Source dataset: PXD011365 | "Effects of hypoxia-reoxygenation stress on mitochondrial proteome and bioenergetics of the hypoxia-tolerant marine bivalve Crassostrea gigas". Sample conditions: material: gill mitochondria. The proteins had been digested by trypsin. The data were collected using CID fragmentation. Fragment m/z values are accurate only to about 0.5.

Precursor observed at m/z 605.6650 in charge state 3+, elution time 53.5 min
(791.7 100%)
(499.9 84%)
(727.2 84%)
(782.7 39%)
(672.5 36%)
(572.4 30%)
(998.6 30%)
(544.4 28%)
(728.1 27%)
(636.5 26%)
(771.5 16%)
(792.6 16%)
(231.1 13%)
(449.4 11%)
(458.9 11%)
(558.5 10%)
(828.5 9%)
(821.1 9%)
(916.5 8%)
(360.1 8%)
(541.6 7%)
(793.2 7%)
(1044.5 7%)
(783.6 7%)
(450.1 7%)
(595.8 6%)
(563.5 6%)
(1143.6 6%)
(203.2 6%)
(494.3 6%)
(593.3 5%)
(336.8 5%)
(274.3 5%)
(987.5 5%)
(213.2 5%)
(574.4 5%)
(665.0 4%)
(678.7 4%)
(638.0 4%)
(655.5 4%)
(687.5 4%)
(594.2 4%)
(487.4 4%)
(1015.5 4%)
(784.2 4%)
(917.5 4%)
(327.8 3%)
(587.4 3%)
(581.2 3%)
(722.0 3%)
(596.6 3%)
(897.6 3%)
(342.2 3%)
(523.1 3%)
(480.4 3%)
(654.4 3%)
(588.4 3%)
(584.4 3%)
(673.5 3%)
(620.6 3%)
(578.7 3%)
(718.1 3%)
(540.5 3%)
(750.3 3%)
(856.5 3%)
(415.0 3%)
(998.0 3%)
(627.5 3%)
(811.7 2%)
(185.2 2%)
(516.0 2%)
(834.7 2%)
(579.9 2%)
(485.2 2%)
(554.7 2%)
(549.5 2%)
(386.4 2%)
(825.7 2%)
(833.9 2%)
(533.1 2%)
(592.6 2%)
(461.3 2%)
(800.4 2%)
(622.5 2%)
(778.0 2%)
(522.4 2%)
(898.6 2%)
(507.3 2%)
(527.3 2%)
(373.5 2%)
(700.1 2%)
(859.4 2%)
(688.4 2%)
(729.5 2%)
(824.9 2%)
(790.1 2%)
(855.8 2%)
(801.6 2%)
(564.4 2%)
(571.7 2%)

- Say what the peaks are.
  y2 at 274.3 | y4 at 487.4 | y5 at 544.4 | y6 at 672.5 | y7 at 771.5 | y8 at 828.5 | y8++ at 415.0 | y12++ at 638.0 | b5 at 541.6 | b8 at 916.5 | b8++ at 458.9 | b9 at 987.5 | b9++ at 494.3 | b11++ at 572.4 | b13++ at 665.0 | b16++ at 821.1 | b6-H2O or b12++ at 636.5 | y6 isotope at 673.5 | b8 isotope at 917.5

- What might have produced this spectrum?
  KLDAILM(ox)DAGVQGNVVR
Estimated probability: 99%
Other candidates: none close

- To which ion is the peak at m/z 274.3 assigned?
  The ion y2 accounts for m/z 274.3: the last 2 residues (VR), charge 1+.

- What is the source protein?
  UspA domain-containing protein (CGI_10005976, K1PG00), residues 186 to 202 (not unique: other genes encoding it, 3).

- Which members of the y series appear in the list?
  y2, y4, y5, y6, y7, y8 and y12.

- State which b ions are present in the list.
  b5, b8, b9, b11, b13 and b16.